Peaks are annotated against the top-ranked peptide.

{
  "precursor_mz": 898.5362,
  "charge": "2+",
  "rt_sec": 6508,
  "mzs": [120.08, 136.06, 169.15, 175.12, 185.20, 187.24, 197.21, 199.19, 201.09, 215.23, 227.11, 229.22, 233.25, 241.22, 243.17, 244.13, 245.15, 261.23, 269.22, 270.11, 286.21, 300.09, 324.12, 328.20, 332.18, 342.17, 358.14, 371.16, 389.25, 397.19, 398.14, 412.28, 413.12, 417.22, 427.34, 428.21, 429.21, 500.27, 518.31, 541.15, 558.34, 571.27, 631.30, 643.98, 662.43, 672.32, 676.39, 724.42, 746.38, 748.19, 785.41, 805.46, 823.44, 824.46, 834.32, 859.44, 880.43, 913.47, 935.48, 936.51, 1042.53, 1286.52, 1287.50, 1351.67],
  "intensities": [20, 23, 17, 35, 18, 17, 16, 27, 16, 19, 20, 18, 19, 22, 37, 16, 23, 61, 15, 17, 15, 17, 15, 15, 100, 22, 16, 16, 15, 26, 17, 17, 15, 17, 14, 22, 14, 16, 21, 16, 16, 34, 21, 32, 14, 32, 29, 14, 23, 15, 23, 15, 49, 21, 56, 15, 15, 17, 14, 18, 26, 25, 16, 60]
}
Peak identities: 175.12 [y1], 571.27 [y5], 672.32 [y6], 785.41 [y7], 913.47 [y8], 1042.53 [y9], 1351.67 [y12], 676.39 [y12++], 261.23 [b2], 332.18 [b3], 358.14 [y3-NH3], 243.17 [b2-H2O], 233.25 [a2], 417.22 [a4], 120.08 [immonium F]
Interpretation: IFALPVIEQLTPVLSR 99%
Bonds covered: 9 of 15
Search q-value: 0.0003
Residues the ladder does not order: I1-F2, P5-I7, P12-S15

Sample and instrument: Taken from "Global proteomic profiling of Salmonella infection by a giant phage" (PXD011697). Organism(s): Salmonella phage SPN3US. The sample was digested using trypsin. Instrument | Orbitrap Fusion Lumos. Expect fragment mass errors of up to 0.5 m/z.